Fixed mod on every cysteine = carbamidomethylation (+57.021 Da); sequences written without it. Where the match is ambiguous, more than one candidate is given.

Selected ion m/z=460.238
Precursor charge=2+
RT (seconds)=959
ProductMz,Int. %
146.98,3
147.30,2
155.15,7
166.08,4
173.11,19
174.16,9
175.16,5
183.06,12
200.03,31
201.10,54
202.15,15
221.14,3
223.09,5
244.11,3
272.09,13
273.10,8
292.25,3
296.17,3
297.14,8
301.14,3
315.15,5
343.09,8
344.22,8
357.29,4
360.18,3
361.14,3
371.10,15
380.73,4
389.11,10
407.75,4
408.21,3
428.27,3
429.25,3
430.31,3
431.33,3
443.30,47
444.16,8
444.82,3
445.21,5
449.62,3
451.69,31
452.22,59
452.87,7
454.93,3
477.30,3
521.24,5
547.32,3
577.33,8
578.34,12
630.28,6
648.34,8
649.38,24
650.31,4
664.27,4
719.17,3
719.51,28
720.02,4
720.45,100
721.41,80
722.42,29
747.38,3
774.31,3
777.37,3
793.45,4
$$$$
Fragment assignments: 577.33: y5, 648.34: y6 +A, 719.51: y7 +A, 201.10: b2 +AE, 272.09: b3 +A, 343.09: b4 +A, 630.28: y6-H2O, 183.06: b2-H2O, 173.11: a2, 244.11: a3, 315.15: a4, 451.69: parent-H2O++, 452.22: parent-NH3++
Sequences that fit:
1. AEAATDTIK, very high, 99%
PTMs: none; Calculated mass: 918.4658 Da; Matched intensity: 32%; Bond coverage: 3 of 8; Precursor neutral mass: 918.461 Da; Order taken from the database: A1-E2, T5-K9

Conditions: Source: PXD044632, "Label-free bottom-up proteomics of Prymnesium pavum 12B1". Material from Prymnesium parvum was analysed. Recorded for this sample: strain: 12B1; material: lyophilized cell pellet; extract: tryptic peptides (urea/SDS lysate). Enzyme used for proteolysis: trypsin. These are CID spectra acquired on Orbitrap Fusion. Expect fragment mass errors of up to 0.5 m/z.